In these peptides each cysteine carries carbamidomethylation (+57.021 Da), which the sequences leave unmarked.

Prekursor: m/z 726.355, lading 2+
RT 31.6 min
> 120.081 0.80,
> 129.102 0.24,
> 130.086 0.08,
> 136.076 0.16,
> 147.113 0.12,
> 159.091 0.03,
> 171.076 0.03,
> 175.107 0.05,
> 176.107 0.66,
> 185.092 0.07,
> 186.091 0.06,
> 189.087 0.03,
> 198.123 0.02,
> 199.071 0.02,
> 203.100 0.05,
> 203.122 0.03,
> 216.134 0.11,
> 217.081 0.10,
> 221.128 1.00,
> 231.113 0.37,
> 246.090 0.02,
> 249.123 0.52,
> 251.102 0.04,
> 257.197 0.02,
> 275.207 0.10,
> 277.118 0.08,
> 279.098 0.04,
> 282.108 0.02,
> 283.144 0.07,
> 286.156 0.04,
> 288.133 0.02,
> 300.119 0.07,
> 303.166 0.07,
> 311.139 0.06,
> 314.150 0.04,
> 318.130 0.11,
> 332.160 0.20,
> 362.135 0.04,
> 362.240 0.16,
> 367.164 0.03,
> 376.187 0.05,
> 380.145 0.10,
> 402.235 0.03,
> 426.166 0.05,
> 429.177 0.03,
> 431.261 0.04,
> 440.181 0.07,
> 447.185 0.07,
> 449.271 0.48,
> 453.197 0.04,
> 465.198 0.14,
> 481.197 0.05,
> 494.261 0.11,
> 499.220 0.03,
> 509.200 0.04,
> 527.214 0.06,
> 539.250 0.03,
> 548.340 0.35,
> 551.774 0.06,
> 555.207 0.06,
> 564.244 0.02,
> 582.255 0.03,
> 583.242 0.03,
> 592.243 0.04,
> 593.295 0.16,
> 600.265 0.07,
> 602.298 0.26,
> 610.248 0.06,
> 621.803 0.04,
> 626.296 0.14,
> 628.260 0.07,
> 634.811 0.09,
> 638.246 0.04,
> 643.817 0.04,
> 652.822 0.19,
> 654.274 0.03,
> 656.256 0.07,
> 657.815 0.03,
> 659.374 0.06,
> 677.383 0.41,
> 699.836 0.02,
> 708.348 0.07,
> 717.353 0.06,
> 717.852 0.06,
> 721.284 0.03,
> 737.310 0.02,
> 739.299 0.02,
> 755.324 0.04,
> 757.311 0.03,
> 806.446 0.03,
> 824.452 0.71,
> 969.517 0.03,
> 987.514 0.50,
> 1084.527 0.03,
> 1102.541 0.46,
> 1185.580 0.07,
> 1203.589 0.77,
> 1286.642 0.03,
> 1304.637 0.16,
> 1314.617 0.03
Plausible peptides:
1) FTTDYFEVSSKK | 99%
Modifications: none
Chemical formula: C67H98N14O22
Calculated mass: 1450.6980 Da
Backbone bonds with an ion: 11 of 11
Order not shown by the fragments: none
Peak identities: imm. F = 120.08, y1-H2O = 129.10, y1-NH3 = 130.09, imm. Y = 136.08, y1 = 147.11, internal TD-CO = 189.09, internal SK-H2O = 198.12, internal TD-H2O = 199.07, internal SK = 216.13, internal TD = 217.08, a2 = 221.13, b2-H2O = 231.11, b2 = 249.12, internal DY-CO = 251.10, y2-H2O = 257.20, y2 = 275.21, internal FE = 277.12, internal DY = 279.10, internal YF-CO = 283.14, internal TTD-H2O = 300.12, internal SSK = 303.17, internal YF = 311.14, internal TTD = 318.13, b3-H2O = 332.16, internal TDY-H2O = 362.14, y3 = 362.24, internal FEV = 376.19, internal TDY = 380.15, internal VSSK = 402.24, internal DYF = 426.17, y4-H2O = 431.26, internal YFE = 440.18, b4-H2O = 447.19, y4 = 449.27, b4 = 465.20, y8^2+ = 494.26, internal TDYF = 527.21, internal YFEV = 539.25, y5 = 548.34, y9^2+ = 551.77, internal DYFE = 555.21, y10-H2O^2+ = 593.30, a5 = 600.27, y10^2+ = 602.30, b5-H2O = 610.25, b5 = 628.26, y11-H2O^2+ = 643.82, y11^2+ = 652.82, y6-H2O = 659.37, y6 = 677.38, prec-H2O^2+ = 717.35, prec-H2O^2+ isotope = 717.85, y7-H2O = 806.45, y7 = 824.45, y8 = 987.51, y9-H2O = 1084.53, y9 = 1102.54, y10-H2O = 1185.58, y10 = 1203.59, y11 = 1304.64

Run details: Conditions of this sample: run type: standard. These are HCD spectra. The peptides are synthetic standards.